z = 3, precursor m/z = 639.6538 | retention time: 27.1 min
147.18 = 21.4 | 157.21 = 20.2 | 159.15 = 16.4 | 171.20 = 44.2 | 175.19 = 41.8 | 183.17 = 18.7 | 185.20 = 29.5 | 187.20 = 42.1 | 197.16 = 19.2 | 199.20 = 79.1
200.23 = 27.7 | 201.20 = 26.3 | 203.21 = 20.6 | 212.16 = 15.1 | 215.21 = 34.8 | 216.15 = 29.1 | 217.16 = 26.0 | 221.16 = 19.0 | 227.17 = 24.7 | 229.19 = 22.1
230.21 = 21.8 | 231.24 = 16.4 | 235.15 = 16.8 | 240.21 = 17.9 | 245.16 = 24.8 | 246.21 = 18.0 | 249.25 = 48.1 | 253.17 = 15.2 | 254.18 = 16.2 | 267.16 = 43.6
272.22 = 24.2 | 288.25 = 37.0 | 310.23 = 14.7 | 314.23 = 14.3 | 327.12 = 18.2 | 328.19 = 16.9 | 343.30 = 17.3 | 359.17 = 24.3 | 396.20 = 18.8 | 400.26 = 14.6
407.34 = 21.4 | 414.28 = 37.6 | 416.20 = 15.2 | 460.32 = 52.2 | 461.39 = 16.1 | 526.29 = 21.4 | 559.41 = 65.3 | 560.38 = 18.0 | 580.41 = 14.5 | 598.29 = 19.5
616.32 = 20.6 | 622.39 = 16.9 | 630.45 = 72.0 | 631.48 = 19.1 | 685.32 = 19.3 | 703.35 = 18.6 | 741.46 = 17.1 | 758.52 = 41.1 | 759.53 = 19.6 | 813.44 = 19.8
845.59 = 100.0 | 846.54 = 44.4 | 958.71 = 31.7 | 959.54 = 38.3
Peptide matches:
* EHFSDSQQLSQAVTIAR, very strong
Precursor error: +0.4 ppm | Backbone bonds with an ion: 14 of 16 | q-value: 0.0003
Marked peaks: 175.19 [y1], 246.21 [y2], 359.17 [y3], 460.32 [y4], 559.41 [y5], 630.45 [y6], 758.52 [y7], 845.59 [y8], 958.71 [y9], 267.16 [b2], 414.28 [b3], 616.32 [b5], 703.35 [b6], 416.20 [b7^2], 959.54 [b8], 580.41 [b10^2], 157.21 [y1-H2O], 229.19 [y2-NH3], 741.46 [y7-NH3], 396.20 [b3-H2O], 598.29 [b5-H2O], 685.32 [b6-H2O], 461.39 [y4 13C], 560.38 [y5 13C], 631.48 [y6 13C], 759.53 [y7 13C], 846.54 [y8 13C]

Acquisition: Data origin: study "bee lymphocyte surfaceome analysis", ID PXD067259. The sample was prepared from Apis mellifera. Conditions of this sample: material: hemocytes; extract: cell-surface tryptic shaving peptides. The protease used was trypsin. The fragmentation method was HCD, and the measurements were made on Orbitrap Exploris 240. Low-resolution MS/MS; allow 0.5 m/z on fragment masses.